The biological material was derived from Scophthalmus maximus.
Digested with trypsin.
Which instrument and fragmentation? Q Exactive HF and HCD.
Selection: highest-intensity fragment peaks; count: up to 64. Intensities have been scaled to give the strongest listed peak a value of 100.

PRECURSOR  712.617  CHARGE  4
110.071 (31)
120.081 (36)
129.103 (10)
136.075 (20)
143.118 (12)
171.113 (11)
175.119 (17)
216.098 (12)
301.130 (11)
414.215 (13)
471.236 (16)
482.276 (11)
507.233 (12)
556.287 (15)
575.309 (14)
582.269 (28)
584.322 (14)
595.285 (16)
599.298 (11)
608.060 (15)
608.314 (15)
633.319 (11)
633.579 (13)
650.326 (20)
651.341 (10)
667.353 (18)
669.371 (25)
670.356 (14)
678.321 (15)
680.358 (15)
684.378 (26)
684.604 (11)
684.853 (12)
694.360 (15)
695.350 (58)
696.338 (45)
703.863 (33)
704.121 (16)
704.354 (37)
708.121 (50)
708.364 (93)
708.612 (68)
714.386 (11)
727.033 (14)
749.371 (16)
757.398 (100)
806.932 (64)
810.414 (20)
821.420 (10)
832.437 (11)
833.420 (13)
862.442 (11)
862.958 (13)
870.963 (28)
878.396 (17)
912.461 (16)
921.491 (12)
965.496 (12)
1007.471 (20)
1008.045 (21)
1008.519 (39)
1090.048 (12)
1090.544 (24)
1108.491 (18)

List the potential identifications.
- LGFTHLYSSTQVSVRPLQHTQYER 0.99

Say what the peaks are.
110.071 → immonium H
120.081 → immonium F
136.075 → immonium Y
143.118 → a_2
171.113 → b_2
175.119 → y_1
414.215 → internal HLY
556.287 → b_5
595.285 → y_4
669.371 → b_6
678.321 → y_5-H2O
696.338 → y_5
708.121 → parent-H2O++++
708.364 → parent-NH3++++
708.612 → parent-NH3++++ isotope
727.033 → y_18+++
757.398 → y_12++
806.932 → y_13++
810.414 → y_20+++
832.437 → b_7
862.442 → y_14-NH3++
870.963 → y_14++
921.491 → y_15++
1008.045 → b_18++
1008.519 → y_17++
1090.048 → y_18++
1090.544 → y_18++ isotope

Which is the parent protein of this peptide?
Dolichyl-diphosphooligosaccharide--protein glycosyltransferase 48 kDa subunit (ddost, A0A2U9BYS6), residues 407 to 430.

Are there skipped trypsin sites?
No missed sites.

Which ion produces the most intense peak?
m/z 757.398 is assigned as y_12++, that is, the last 12 residues (SVRPLQHTQYER), charge 2+.